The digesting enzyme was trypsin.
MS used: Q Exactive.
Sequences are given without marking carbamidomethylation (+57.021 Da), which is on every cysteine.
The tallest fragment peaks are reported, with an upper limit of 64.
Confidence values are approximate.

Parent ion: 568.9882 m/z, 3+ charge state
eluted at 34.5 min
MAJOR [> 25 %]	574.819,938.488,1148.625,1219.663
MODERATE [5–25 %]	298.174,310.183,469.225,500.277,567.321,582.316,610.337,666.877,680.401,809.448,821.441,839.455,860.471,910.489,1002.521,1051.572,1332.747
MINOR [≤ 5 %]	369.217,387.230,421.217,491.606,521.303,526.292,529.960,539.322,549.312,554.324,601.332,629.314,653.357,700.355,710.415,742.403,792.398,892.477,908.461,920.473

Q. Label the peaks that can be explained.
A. 567.321: y(4), 680.401: y(5), 809.448: y(6), 938.488: y(7), 1051.572: y(8), 526.292: y(8)^2+, 1148.625: y(9), 574.819: y(9)^2+, 1219.663: y(10), 610.337: y(10)^2+, 1332.747: y(11), 666.877: y(11)^2+, 920.473: y(7)-H2O, 601.332: y(10)-H2O^2+, 539.322: b(6)-H2O, 500.277: internal-EEIK, 582.316: internal-PLEEI, 710.415: internal-PLEEIK

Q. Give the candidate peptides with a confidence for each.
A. VATTLAPLEEIKEYK
Certainty: 0.99

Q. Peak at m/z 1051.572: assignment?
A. The peak at m/z 1051.572 comes from y(8), that is, the last 8 residues (LEEIKEYK), charge 1+.